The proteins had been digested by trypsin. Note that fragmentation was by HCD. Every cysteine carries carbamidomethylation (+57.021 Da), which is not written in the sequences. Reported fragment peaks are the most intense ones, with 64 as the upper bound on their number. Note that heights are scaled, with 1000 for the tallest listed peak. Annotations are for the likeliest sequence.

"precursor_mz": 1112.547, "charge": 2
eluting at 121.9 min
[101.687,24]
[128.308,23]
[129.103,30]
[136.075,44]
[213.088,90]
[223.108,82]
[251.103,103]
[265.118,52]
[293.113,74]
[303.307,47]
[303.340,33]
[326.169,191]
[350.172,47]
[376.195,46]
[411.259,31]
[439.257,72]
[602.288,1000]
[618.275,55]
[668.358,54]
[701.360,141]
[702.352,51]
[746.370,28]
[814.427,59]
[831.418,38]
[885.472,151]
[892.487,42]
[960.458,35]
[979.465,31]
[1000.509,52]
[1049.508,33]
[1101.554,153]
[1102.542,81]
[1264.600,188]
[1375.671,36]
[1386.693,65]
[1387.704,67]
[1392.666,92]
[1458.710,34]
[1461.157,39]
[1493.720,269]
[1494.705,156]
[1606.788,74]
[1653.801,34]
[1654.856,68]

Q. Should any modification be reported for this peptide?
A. No, there is none to report.

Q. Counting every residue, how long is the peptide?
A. The peptide is 19 residues long.

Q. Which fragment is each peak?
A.
mz,ion
136.08,Imm-Y
213.09,int. PD
265.12,a2+
293.11,b2+
326.17,int. PDL
376.20,y3+
439.26,int. PDLL
602.29,y5+
618.28,b5+
668.36,int. PDLLTQ
701.36,y6+
814.43,y7+
885.47,y8+
960.46,b8+
1000.51,y9+
1101.55,y10+
1264.60,y11+
1375.67,y12-NH3+
1392.67,y12+
1493.72,y13+
1606.79,y14+

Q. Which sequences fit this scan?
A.
* YEPDLLTQYTDALVPENSR | 0.99

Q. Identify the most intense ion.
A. Peak at m/z 602.288, assigned y5+: the last 5 residues (PENSR), charge 1+.

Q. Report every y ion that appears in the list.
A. y3, y5, y6, y7, y8, y9, y10, y11, y12, y13 and y14.

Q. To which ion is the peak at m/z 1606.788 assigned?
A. m/z 1606.788: y14+, the last 14 residues (LTQYTDALVPENSR), charge 1+.

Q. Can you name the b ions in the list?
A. b2, b5 and b8.